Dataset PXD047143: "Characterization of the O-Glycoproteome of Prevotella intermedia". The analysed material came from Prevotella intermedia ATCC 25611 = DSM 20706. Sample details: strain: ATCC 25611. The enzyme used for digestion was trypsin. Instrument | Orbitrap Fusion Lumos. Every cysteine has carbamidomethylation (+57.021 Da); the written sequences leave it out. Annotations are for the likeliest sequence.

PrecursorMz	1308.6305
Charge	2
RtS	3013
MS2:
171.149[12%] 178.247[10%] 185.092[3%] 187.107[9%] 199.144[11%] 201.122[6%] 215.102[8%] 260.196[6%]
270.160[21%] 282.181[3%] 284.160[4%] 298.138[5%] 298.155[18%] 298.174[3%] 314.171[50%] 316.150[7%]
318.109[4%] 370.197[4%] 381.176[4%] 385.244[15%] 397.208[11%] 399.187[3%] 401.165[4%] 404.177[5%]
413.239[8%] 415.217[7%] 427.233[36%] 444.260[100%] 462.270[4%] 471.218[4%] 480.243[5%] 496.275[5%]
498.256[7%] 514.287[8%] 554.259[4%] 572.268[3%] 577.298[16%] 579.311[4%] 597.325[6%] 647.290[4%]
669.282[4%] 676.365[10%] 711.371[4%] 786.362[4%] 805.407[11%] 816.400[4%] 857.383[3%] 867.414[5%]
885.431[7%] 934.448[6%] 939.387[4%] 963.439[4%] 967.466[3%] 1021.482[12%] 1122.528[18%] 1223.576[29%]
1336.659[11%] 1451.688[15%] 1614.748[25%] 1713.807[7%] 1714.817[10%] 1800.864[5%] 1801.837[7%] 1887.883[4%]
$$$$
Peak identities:
260.196 → y2
462.270 → y3
577.298 → y4
676.365 → y5
805.407 → y6
934.448 → y7
1021.482 → y8
1122.528 → y9
1223.576 → y10
1336.659 → y11
1451.688 → y12
1614.748 → y13
1713.807 → y14
1800.864 → y15
1887.883 → y16
199.144 → b2
314.171 → b3
413.239 → b4
514.287 → b5
816.400 → b8
444.260 → y3-H2O
496.275 → b5-H2O
597.325 → b6-H2O
711.371 → b7-H2O
885.431 → b9-H2O
171.149 → a2
385.244 → a4
187.107 → internal-SV
201.122 → internal-VT
215.102 → internal-VD
298.138 → internal-DVT-H2O
316.150 → internal-DVT
318.109 → internal-DW[+15.9949]
404.177 → internal-TTNS
415.217 → internal-VDVT
1714.817 → y14 M+1
Assignment: VVDVTTNSSVYDITTSEEVDW[+15.9949]LK (0.90)
Modified residues: oxidation on W21 | Calculated monoisotopic mass: 2615.2490 Da | Backbone bonds with an ion: 19 of 22 | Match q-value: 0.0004 | Precursor neutral mass: 2615.246 Da